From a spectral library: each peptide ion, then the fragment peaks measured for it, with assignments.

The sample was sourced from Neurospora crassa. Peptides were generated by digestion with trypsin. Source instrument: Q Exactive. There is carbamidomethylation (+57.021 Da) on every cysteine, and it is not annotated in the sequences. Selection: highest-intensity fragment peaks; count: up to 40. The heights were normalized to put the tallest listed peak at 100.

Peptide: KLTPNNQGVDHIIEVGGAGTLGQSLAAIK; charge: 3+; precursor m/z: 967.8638
110.072 71 immonium H
129.103 65 y1-H2O
130.087 10 y1-NH3
147.113 23 y1
185.129 17 internal-LA
201.124 12 internal-SL
225.099 11
242.186 15 b2
258.109 10
260.196 12 y2
331.235 10 y3
343.234 32 b3
357.178 12
402.272 15 y4
447.235 15
539.280 10
579.802 9
580.302 11
588.810 50
594.300 23 b11-NH3 2+
602.393 13 y6
602.807 100 b11 2+
645.353 30
659.350 38 b12 2+
715.893 14 b13 2+
716.386 9
780.414 26 b14 2+
787.471 24 y8
804.446 11
862.378 15
900.546 9 y9
992.506 9
1058.613 20 y11
1067.551 42 b10
1186.683 11 y13
1204.603 12 b11
1217.596 11
1243.701 34 y14
1342.786 14
1343.763 10
Confidence: 99%

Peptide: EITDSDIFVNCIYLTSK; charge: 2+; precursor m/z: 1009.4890
120.081 17 immonium F
129.066 12
129.102 20 y1-H2O
130.087 10 y1-NH3
136.076 9 immonium Y
147.113 19 y1
189.087 9 internal-TS
197.129 29
215.140 100 a2
216.139 9
217.082 50 internal-TD
225.124 18 b2-H2O
234.146 28 y2
243.134 27 b2
275.082 18 internal-NC
304.114 14 internal-TDS
316.150 9 internal-SDI
318.093 14 internal-DSD
326.172 29 b3-H2O
335.193 43 y3
388.165 25 internal-NCI
401.131 33
419.141 50 internal-TDSD
423.190 12
441.199 14 b4-H2O
448.278 34 y4
514.216 11
532.224 12
551.229 11 internal-NCIY
611.341 44 y5
625.246 15
643.257 18 b6-H2O
645.378 15
661.269 17 b6
884.455 10 y7
998.500 29 y8
1061.518 9
1097.568 19 y9
1174.605 11
1244.638 25 y10
Confidence: 99%

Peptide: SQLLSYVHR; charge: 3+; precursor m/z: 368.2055
105.066 14
110.072 15 immonium H
120.081 18
129.103 98
136.076 12 immonium Y
143.118 22
147.113 4
158.093 6 y1-NH3
166.061 4
169.097 8
171.113 8
173.092 4
175.119 37 y1
181.061 5
187.144 18
197.129 7
199.180 10
201.123 5
216.098 8 b2
223.108 5
235.119 5
240.171 7
242.186 6
244.166 6
294.174 5
312.178 10 y2
316.166 11
318.701 6
411.247 13 y3
421.256 4
435.271 5
492.295 8
499.335 5
572.323 7
574.310 8 y4
589.347 100
636.393 11
661.341 22 y5
717.441 15
830.527 6
Confidence: 99%